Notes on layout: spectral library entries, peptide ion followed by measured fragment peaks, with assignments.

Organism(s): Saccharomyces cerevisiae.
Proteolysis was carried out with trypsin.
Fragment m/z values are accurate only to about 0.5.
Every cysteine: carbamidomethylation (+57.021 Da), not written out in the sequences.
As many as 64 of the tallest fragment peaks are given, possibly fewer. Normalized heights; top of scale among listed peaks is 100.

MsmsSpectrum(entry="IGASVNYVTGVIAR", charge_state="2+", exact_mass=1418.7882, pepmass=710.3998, ms2=[(216.1, 8), (250.2, 9), (268.2, 9), (301.2, 15, "a4"), (301.2, 10), (311.2, 21, "b4-H2O"), (329.2, 15, "b4"), (334.2, 8), (359.3, 20, "y3"), (377.2, 11), (384.3, 13), (389.2, 8), (400.3, 11, "a5"), (410.3, 26, "b5-H2O"), (428.3, 40, "b5"), (429.2, 13, "b5 isotope"), (433.2, 9), (458.3, 15, "y4"), (515.4, 39, "y5"), (524.3, 8, "b6-H2O"), (525.3, 9, "b6-NH3"), (542.3, 23, "b6"), (561.3, 9), (564.3, 8), (580.3, 8), (580.3, 11), (581.4, 13), (581.8, 10), (616.4, 100, "y6"), (617.4, 32, "y6 isotope"), (625.4, 8, "y12^2+"), (634.4, 9), (643.9, 10), (645.3, 8), (645.4, 18), (648.4, 9), (651.9, 9), (660.4, 12), (661.8, 14), (670.8, 10), (679.8, 22), (687.4, 10, "b7-H2O"), (688.4, 9), (689.8, 10), (701.4, 27, "prec-H2O^2+"), (701.8, 8), (701.9, 41), (702.4, 13), (705.4, 14, "b7"), (706.4, 13), (715.5, 99, "y7"), (716.5, 49, "y7 isotope"), (752.4, 9), (786.4, 12, "b8-H2O"), (878.5, 49, "y8"), (879.6, 9, "y8 isotope"), (948.5, 12), (992.6, 19), (992.6, 40, "y9"), (993.6, 33), (1048.6, 12), (1049.6, 8), (1091.7, 13, "y10"), (1092.7, 11, "y10 isotope")])
Assignment confidence: firm, 99%

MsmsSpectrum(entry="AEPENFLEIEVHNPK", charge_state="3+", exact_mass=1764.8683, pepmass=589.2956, ms2=[(245.1, 4), (305.2, 4), (341.2, 12, "y3-NH3"), (358.2, 17, "y3"), (365.7, 7), (407.2, 3), (418.8, 4, "y7^2+"), (460.3, 12), (486.8, 5), (488.3, 26), (489.2, 4), (495.3, 20, "y4"), (496.3, 5, "y4 isotope"), (508.7, 3), (511.0, 3), (522.6, 100, "b9^2+ or y13^3+"), (523.0, 71), (523.3, 33), (523.6, 11), (539.8, 8, "y9^2+"), (540.3, 3), (554.0, 7), (556.3, 3), (574.3, 6), (584.3, 5), (594.4, 23, "y5"), (599.3, 6), (601.3, 22), (602.3, 5), (604.4, 4), (605.3, 4), (607.4, 3), (613.9, 3), (661.9, 7), (662.9, 4), (663.4, 5), (670.4, 17, "y11^2+ or b6-H2O"), (670.9, 13), (671.4, 7), (675.9, 4), (676.4, 3), (705.4, 4), (706.4, 4, "y6-NH3"), (712.4, 5), (715.4, 3), (722.4, 5), (723.4, 24, "y6"), (724.4, 6, "y6 isotope"), (730.4, 13), (731.4, 7), (734.9, 8, "y12^2+"), (735.4, 10), (765.9, 6), (769.9, 3), (770.0, 8), (774.9, 5), (783.4, 53, "y13^2+"), (783.9, 73), (784.4, 37), (784.9, 8), (836.5, 15, "y7"), (837.5, 6, "y7 isotope"), (844.5, 3), (965.5, 8, "y8")])
Assignment confidence: firm, 99%

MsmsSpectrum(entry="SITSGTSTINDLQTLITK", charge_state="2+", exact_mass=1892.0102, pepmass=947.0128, ms2=[(229.2, 21), (248.2, 20, "y2"), (284.2, 16, "b3-H2O"), (302.2, 22, "b3"), (329.2, 17), (333.2, 18), (347.2, 37), (361.3, 50, "y3"), (362.3, 13, "y3 isotope"), (371.2, 44, "b4-H2O"), (382.2, 14), (389.2, 13, "b4"), (410.2, 13), (428.3, 68, "b5-H2O"), (442.3, 14), (446.3, 18, "b5"), (474.4, 66, "y4"), (485.3, 13), (497.3, 15), (502.3, 19), (529.3, 64, "b6-H2O"), (530.3, 20, "b6-H2O isotope"), (547.3, 58, "b6"), (548.3, 17, "b6 isotope"), (569.3, 14), (571.3, 26), (575.4, 65, "y5"), (577.4, 25), (580.3, 15), (588.3, 21), (598.3, 24), (606.4, 19, "a7"), (616.3, 41, "b7-H2O"), (617.3, 16, "b7-H2O isotope"), (633.3, 13), (634.3, 28, "b7"), (699.4, 41), (701.4, 15), (703.5, 32, "y6"), (717.4, 38, "b8-H2O"), (738.4, 13), (796.5, 22, "y15^2+"), (797.0, 29), (809.5, 15), (816.6, 25, "y7"), (831.5, 18), (838.5, 17), (847.0, 15), (847.0, 100, "y16^2+"), (847.5, 96), (848.5, 18), (853.8, 13), (929.0, 19), (929.5, 33), (930.0, 18), (938.5, 18), (938.5, 51), (939.0, 46), (939.5, 14), (939.5, 16), (940.1, 16), (963.5, 14), (1045.6, 26, "y9"), (1158.7, 29, "y10")])
Assignment confidence: firm, 99%